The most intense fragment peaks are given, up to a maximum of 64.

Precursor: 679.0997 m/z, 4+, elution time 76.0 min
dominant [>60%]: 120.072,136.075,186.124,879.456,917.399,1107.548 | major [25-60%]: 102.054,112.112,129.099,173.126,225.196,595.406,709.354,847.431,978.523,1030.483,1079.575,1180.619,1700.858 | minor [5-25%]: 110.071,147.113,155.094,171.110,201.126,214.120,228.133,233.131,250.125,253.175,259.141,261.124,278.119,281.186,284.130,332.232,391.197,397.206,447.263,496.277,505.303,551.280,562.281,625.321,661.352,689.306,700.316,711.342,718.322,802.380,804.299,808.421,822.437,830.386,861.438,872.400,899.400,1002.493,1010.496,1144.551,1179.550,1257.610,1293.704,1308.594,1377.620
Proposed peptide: LSFTHDTDILNYLTTVGLFDDGKK (prob. 99%)
Modified residues: none
Elemental formula: C123H189N29O40
Calculated monoisotopic mass: 2712.3647 Da
Explained intensity: 39%
Cleavages seen: 16 of 23
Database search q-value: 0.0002
Observed mass: 2712.370 Da
Termini: one end was not made by the enzyme
Residues whose order the peaks leave open: L1-S2, F3-T7, L10-N11, G22-K23
Labelled peaks: 147.113 y1+, 332.232 y3+, 447.263 y4+, 562.281 y5+, 709.354 y6+, 822.437 y7+, 879.456 y8+, 978.523 y9+, 1079.575 y10+, 1180.619 y11+, 1293.704 y12+, 201.126 b2+, 802.380 b7+, 917.399 b8+, 1030.483 b9+, 1257.610 b11+, 861.438 y8-H2O+, 899.400 b8-H2O+, 173.126 a2+, 1002.493 a9+, 391.197 int LNY, 110.071 imm H, 136.075 imm Y

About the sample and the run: The digestion used trypsin.